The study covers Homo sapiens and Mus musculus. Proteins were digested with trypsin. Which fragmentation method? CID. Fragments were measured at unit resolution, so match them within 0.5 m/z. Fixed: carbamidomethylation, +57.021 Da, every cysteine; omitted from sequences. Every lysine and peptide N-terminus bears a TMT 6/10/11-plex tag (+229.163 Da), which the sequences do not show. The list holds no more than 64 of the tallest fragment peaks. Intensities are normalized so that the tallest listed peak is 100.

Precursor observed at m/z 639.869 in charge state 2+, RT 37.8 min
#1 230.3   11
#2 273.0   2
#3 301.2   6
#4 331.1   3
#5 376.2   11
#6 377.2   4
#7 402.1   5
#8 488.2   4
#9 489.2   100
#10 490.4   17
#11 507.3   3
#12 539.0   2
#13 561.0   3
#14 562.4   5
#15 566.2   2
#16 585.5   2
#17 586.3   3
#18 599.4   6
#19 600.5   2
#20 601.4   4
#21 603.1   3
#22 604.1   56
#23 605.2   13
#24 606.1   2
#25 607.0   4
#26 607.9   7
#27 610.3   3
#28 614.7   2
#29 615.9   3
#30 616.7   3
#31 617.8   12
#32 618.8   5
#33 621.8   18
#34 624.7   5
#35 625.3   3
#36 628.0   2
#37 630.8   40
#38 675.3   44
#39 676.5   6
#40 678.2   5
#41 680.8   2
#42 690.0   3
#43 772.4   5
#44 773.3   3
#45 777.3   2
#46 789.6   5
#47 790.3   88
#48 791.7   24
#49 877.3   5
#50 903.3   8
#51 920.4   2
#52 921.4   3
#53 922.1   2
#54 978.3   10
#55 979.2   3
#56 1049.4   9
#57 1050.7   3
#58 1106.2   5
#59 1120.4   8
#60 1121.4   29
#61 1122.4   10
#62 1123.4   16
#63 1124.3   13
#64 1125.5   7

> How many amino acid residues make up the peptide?
8 amino acid residues.

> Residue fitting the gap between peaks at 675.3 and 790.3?
It works out to 115.0, which fits aspartate (D) (residue mass 115.0).

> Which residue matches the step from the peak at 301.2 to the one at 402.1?
Measured gap 100.9 versus residue mass 101.0: a match to threonine (T).

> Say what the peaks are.
y1 +K at 376.2, y4 +ADL at 675.3, y5 +D at 790.3, y7 +TS at 978.3, b1 +A at 301.2, b2 +T at 402.1, b4 +SD at 604.1, b7 +ADL at 903.3, y2 or b3 at 489.2, prec-H2O++ at 630.8, y1 iso1 at 377.2, b4 iso1 at 605.2, y7 iso1 at 979.2

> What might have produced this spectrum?
ATSDADLK
Assignment confidence: firm, 99%

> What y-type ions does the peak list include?
y1, y4, y5 and y7.